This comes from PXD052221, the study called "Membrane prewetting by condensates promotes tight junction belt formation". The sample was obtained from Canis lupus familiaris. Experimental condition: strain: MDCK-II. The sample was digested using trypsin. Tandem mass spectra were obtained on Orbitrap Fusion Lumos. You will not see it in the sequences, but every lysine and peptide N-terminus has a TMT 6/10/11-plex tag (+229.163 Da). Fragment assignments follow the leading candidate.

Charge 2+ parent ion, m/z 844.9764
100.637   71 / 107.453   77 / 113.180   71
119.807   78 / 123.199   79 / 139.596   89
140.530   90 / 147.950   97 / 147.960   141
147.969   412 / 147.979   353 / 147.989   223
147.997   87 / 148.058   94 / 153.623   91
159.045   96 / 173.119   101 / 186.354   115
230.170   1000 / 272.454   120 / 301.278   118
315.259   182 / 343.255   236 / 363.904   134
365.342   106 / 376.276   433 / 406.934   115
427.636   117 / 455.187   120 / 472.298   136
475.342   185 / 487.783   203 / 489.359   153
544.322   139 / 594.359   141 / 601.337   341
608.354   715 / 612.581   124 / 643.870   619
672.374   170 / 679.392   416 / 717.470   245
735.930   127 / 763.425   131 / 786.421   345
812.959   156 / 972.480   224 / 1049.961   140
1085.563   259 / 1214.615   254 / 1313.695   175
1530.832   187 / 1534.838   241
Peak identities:
cleaved tag: 230.170
a(1): 315.259
b(1): 343.255
y(1): 376.276
b(2): 472.298
y(2): 475.342
b(3): 601.337
b(4): 672.374
y(4): 717.470
b(5): 786.421
b(7): 972.480
b(8): 1085.563
b(9): 1214.615
b(10): 1313.695
Candidates:
#1 LEEANADLEVK - 0.99
Precursor mass error: -0.9 ppm; Neutral mass: 1687.938 Da